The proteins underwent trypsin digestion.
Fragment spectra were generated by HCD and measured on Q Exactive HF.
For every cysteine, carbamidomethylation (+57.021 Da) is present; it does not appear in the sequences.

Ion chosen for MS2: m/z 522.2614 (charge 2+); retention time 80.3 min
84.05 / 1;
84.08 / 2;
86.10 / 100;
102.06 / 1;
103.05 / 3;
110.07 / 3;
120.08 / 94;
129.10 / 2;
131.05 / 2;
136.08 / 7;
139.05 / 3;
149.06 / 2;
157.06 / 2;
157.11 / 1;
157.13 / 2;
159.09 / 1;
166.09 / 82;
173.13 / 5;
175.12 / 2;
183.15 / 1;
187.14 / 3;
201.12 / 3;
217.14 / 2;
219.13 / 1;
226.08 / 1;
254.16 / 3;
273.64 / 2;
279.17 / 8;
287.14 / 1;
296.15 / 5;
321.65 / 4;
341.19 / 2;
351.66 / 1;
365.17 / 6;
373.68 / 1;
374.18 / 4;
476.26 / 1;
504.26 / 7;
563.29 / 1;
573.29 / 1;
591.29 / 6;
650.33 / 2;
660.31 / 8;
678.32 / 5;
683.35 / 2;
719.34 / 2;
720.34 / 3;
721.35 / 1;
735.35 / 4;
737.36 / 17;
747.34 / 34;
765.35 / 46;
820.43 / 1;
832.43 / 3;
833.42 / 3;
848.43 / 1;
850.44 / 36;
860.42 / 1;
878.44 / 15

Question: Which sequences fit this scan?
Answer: RPSYSSSLF (0.99)

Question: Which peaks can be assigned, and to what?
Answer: 86.10 = immonium L/I | 120.08 = immonium F | 166.09 = y1 | 765.35 = b7 | 850.44 = a8 | 747.34 = b7-H2O | 737.36 = a7 | 878.44 = b8 | 279.17 = y2 | 660.31 = b6-H2O | 504.26 = b4 | 136.08 = immonium Y | 591.29 = b5 | 173.13 = internal SL-CO | 296.15 = b5++ | 678.32 = b6 | 374.18 = b7-H2O++ | 254.16 = b2 | 201.12 = internal SL | 650.33 = a6 | 341.19 = b3 | 860.42 = b8-H2O | 476.26 = a4 | 287.14 = b5-H2O++ | 563.29 = a5